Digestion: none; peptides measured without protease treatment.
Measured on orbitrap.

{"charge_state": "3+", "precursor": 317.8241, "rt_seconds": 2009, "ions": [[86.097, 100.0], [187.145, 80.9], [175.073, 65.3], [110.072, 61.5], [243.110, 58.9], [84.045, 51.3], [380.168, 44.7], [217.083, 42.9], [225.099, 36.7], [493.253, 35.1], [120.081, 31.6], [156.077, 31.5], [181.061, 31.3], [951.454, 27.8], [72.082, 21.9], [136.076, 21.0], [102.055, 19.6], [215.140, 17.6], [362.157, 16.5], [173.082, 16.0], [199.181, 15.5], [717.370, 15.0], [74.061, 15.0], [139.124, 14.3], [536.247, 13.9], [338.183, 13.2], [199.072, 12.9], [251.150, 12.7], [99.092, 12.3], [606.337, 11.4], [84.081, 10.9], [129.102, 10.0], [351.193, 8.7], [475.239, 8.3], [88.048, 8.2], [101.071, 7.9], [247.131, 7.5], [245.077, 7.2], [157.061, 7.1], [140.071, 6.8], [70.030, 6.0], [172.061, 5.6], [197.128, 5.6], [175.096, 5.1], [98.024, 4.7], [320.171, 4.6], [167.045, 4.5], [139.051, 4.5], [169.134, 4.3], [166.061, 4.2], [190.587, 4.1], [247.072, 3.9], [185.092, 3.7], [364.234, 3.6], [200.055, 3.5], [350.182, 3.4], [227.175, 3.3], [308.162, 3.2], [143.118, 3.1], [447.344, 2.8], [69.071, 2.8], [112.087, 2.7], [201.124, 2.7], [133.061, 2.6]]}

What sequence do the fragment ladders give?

The 3+ precursor at m/z 317.8241 corresponds to a neutral mass of 950.450 Da.

y series, read from the C-terminus, beginning at water plus a proton (19.018):
y1 156.077: +137.059 = H
y2 243.110: +87.033 = S
y3 380.168: +137.058 = H
y4 493.253: +113.085 = L/I
y5 606.337: +113.084 = L/I
Taking the last y ion from MH+ leaves 345.12 = a stretch that the mass alone does not identify

Putting the steps together: <gap 345.12>LLHSH. This is not a full sequence. Leu and Ile weigh the same, so both are written L.

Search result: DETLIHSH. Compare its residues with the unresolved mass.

345.12: DET, 345.117 by calculation
Whole peptide: calculated 950.446 Da, measured 950.450.

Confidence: 99%
Annotated peaks:
- Imm-T, 74.061
- Imm-E-H2O, 84.045
- Imm-L/I, 86.097
- Imm-E, 102.055
- Imm-H, 110.072
- y1, 156.077
- internal TL-CO, 187.145
- y3++, 190.587
- internal TL-H2O, 197.128
- internal LI-CO, 199.181
- internal TL, 215.140
- a2, 217.083
- y2-H2O, 225.099
- internal LI, 227.175
- y2, 243.110
- b2, 245.077
- y4++, 247.131
- internal IH, 251.150
- internal IHS-H2O, 320.171
- internal IHS, 338.183
- y3-H2O, 362.157
- internal LIH, 364.234
- y3, 380.168
- y4-H2O, 475.239
- y4, 493.253
- y5, 606.337
- prec, 951.454